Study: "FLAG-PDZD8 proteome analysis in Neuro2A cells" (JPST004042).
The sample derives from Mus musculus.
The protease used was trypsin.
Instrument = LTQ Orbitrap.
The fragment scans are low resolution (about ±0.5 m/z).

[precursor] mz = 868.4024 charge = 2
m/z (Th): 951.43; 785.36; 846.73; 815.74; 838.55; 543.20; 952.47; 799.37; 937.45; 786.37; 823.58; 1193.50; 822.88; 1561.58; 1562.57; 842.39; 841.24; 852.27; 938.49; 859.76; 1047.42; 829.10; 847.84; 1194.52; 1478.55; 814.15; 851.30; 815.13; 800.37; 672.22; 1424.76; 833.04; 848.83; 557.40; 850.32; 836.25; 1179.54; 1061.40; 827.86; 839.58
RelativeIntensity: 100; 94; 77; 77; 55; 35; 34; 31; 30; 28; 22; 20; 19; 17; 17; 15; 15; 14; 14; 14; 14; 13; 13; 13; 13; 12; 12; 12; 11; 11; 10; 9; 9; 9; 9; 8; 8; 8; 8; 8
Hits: {"TRASC[Propionamide]VFDIEAC[Carbamidomethyl]HR": "70%"}
Observed mass: 1734.790 Da
Ion assignments:
- y4, 543.20
- y5, 672.22
- y6, 785.36
- y6 M+1, 786.37
- b7, 836.25
- b8, 951.43
- b8 M+1, 952.47
- y8, 1047.42
- b10, 1193.50
- b10 M+1, 1194.52
- y12, 1478.55
- b13, 1561.58
- b13 M+1, 1562.57